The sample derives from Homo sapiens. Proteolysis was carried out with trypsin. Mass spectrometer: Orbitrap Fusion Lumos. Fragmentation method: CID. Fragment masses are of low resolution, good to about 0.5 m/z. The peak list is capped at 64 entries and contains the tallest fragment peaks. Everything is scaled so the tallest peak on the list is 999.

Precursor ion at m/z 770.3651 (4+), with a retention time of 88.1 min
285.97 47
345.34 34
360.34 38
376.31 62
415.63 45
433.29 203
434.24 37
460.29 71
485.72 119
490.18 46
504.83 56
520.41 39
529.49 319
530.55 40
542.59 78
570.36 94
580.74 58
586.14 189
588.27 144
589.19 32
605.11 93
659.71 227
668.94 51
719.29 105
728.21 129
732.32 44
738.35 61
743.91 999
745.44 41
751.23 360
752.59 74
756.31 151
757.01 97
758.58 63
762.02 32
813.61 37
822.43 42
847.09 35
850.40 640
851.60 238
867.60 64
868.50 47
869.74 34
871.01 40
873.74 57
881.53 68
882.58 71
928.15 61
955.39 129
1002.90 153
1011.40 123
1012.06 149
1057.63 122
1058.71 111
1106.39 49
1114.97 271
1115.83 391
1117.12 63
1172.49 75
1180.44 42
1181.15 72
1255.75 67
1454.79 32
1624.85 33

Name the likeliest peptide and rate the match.
(tmt)-DDQYVPQC(mmts)DDLGHFIPLQC(mmts)HGK(tmt) (very high, 99%)

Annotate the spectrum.
y4++ 360.34, y1 376.31, y2 433.29, y2 13C 434.24, b2 460.29, y7++ 529.49, y3 570.36, y8++ 586.14, b3 588.27, b3 13C 589.19, y9++ 659.71, y4 719.29, y10++ or b10++ 728.21, y17+++ 743.91, b4 751.23, y11++ 756.31, a5 822.43, b5 850.40, b5 13C 851.60, b13++ 881.53, y14++ 928.15, b14++ 955.39, b15++ 1011.40, y7 1057.63, y17++ 1114.97, y10 1454.79, y12 1624.85

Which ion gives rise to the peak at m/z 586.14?
m/z 586.14 is assigned as y8++, that is, the last 8 residues (IPLQCHGK), charge 2+.

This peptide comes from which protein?
Nidogen-2 (NID2, Q14112), residues 1036 to 1057.

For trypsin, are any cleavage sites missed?
No site was missed.